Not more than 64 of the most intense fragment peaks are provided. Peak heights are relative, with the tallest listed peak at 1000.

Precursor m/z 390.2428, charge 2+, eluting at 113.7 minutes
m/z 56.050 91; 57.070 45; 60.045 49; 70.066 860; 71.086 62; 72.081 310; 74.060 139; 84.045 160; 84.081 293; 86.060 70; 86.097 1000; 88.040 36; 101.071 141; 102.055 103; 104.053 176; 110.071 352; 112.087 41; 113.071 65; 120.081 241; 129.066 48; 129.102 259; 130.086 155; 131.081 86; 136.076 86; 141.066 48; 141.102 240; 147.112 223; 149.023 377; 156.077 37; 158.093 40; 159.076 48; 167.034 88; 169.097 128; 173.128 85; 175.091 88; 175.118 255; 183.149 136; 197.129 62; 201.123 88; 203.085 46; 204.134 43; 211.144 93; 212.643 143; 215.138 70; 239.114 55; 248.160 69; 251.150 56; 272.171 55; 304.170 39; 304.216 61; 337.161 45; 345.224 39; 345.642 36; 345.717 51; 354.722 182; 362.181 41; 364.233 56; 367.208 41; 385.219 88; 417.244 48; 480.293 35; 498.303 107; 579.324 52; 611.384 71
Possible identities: {"APLIHTK": "99%"}
Modified residues: none | Formula: C36H62N10O9 | Error: +1.2 ppm | Matched intensity: 56% | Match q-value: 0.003 | Protein match: Creatine kinase U-type, mitochondrial (CKMT1A, B0KWF4) | Protein positions: 410-416 | Neutral mass: 778.471 Da | Stretches of unproven order: none
Fragment ions: 147.112 y1, 248.160 y2, 385.219 y3, 498.303 y4, 611.384 y5, 354.722 y6^2, 169.097 b2, 129.102 y1-H2O, 130.086 y1-NH3, 367.208 y3-H2O, 480.293 y4-H2O, 345.717 y6-H2O^2, 141.102 a2, 183.149 internal-PL-CO, 211.144 internal-PL, 239.114 internal-HT, 251.150 internal-IH, 364.233 internal-LIH, 70.066 Imm-P, 74.060 Imm-T, 84.081 Imm-K-NH3, 86.097 Imm-L/I, 110.071 Imm-H

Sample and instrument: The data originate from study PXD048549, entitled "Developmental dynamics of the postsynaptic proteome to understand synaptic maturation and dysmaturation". Species listed for the study: Callithrix jacchus and Mus musculus. The sample: health: normal; time: adult; extract: postsynaptic density fraction. The proteins underwent trypsin digestion. The spectra come from Q Exactive HF-X, and fragmentation was by HCD.